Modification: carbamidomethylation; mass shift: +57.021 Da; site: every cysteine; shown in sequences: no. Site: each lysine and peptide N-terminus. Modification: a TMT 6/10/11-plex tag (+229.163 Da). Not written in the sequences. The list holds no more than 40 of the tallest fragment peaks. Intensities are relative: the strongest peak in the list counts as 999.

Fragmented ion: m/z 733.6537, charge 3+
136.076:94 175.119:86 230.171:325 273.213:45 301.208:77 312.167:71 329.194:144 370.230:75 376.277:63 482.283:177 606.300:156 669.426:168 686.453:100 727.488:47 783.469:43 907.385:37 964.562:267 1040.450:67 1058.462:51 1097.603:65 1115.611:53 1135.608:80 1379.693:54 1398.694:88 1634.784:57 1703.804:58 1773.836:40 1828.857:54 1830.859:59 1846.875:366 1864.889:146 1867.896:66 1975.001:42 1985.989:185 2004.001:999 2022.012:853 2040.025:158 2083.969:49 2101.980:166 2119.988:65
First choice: AS(+79.97)GS(+79.97)ENEGDYNPGRK [85%]
PTMs: phosphorylation on S2 and phosphorylation on S4
Elemental formula: C79[13C]8H139N23[15N]2O37P2
Theoretical neutral mass: 2197.9448 Da
Error: -2.5 ppm
Backbone bonds with an ion: 5 of 14
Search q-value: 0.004
Source protein: DNA topoisomerase 2-beta (TOP2B, Q02880)
Protein positions: 1549-1563
Organism: Homo sapiens
Precursor neutral mass: 2197.939 Da
Order not shown by the fragments: S2-E7, G8-D9, Y10-N11, P12-R14
Marked peaks: 230.171 = whole tag, 482.283 = y6 2+, 669.426 = y4-NH3, 686.453 = y4, 136.076 = Y immonium, 1135.608 = y8, 301.208 = b1, 370.230 = b2-H3PO4, 376.277 = y1, 273.213 = a1, 783.469 = y5-NH3

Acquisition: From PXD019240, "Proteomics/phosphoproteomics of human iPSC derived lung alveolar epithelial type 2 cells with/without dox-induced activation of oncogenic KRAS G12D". organism=Homo sapiens. Sample conditions: strain: iPSC line with NKX2-1 GFP and SFTPC tdTomato reporters; material: iPSC-derived alveolar epithelial type 2 cells; genotype: doxycycline-inducible KRAS G12D in AAVS1; extract: phosphopeptide enrichment; tmt mix: doxycycline vs vehicle. Cleaved with trypsin. Tandem mass spectra were obtained on Q Exactive HF-X. Where isotope peaks gave a fragment's charge, it was converted to its singly charged m/z.